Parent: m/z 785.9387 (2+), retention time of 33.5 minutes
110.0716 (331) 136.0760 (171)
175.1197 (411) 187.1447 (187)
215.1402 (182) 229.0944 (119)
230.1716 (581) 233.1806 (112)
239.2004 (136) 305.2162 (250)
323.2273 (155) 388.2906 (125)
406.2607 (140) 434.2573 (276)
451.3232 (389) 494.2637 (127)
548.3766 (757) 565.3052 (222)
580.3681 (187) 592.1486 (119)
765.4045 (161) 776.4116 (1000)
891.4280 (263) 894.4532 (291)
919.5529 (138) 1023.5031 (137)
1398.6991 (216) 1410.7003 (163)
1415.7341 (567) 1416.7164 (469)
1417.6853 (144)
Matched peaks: 451.3232 is y1 | 548.3766 is y2 | 919.5529 is y5 | 434.2573 is b1 | 565.3052 is b2 | 765.4045 is b4 | 894.4532 is b5 | 1023.5031 is b6 | 406.2607 is a1 | 305.2162 is cleaved tag
Peptide call: [TMTpro]-EMSLEEPK[TMTpro]
Confidence in the match: very high
Formula: C56[13C]14H117N11[15N]4O22S
Calculated mass: 1569.8569 Da
Intensity explained: 32%
Observed mass: 1569.863 Da
Order taken from the database: none

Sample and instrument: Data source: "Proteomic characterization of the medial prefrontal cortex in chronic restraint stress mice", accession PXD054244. Sample from Mus musculus. Sample conditions: material: medial prefrontal cortex. Proteins were cut into peptides with trypsin. Instrument = Orbitrap Fusion Lumos.